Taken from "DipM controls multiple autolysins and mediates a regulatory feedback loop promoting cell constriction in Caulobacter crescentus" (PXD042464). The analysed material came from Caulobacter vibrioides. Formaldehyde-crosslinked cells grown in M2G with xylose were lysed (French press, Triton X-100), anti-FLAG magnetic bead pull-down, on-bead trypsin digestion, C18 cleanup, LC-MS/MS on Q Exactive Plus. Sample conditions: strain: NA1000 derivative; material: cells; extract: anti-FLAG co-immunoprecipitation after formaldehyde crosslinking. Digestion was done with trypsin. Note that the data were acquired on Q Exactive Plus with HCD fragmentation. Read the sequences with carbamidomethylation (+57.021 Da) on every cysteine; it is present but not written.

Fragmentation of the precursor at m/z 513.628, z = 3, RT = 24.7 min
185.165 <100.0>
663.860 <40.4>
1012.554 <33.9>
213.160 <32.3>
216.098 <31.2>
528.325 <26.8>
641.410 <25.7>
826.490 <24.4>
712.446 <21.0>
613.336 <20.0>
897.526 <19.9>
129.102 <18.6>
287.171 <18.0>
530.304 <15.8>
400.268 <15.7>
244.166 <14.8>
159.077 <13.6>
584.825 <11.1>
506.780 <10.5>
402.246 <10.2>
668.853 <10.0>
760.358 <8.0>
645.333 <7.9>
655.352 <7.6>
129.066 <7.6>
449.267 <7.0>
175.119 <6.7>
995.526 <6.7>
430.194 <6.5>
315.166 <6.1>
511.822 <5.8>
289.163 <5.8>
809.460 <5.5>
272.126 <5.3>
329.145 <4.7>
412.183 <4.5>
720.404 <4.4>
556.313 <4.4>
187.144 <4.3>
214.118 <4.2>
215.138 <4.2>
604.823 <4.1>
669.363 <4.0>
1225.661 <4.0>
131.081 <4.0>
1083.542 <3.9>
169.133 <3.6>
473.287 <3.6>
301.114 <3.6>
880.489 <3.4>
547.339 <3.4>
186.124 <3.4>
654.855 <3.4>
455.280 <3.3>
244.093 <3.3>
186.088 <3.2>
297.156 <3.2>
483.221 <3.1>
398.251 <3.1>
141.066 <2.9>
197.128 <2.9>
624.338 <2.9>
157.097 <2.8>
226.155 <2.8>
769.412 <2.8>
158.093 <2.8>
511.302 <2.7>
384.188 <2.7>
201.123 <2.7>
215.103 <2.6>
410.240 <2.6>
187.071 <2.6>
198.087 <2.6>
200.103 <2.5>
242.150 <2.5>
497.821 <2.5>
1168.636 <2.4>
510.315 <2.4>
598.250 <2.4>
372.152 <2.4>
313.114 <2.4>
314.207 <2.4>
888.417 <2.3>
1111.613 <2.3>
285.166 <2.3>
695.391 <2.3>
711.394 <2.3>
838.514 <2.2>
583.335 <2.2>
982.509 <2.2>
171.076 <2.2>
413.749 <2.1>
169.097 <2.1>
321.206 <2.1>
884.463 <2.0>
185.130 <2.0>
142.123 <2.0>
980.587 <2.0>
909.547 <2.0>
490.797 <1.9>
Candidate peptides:
- VLTGGVDANALQRPK (high)
Molecular formula: C66H115N21O21
Theoretical neutral mass: 1537.8576 Da
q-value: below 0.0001
Organism: Caulobacter vibrioides
Observed mass: 1537.862 Da
Marked peaks:
185.17: a2
663.86: y13++
1012.55: y9
213.16: b2
216.10: int TGG
528.33: y4
641.41: y5
826.49: y7
712.45: y6
613.34: y12++
897.53: y8
129.10: y1-H2O
400.27: y3
244.17: y2
159.08: int TG
584.83: y11++
506.78: y9++
655.35: y13-NH3++
449.27: y8++
995.53: y9-NH3
315.17: int TGGV
809.46: y7-NH3
272.13: int GVD
329.15: int GGVD
720.40: y14++
556.31: y10++
187.14: int LT-CO
214.12: int GGV
215.14: int LT
604.82: y12-NH3++
1225.66: y12
131.08: int TG-CO
301.11: int DAN
654.86: y13-H2O++
186.09: int AN
398.25: int LQR
141.07: int TG-H2O
197.13: int LT-H2O
624.34: b7-H2O
157.10: int GV
226.16: y2-H2O
158.09: int AN-CO
511.30: y4-NH3
215.10: int VD
410.24: b5-H2O
187.07: int DA
198.09: int TGG-H2O
242.15: int LQ
1168.64: y11
510.32: y4-H2O
372.15: int DANA
314.21: b3
1111.61: y10
285.17: int QR
711.39: y14-H2O++
413.75: y7++
321.21: y5++
185.13: int AL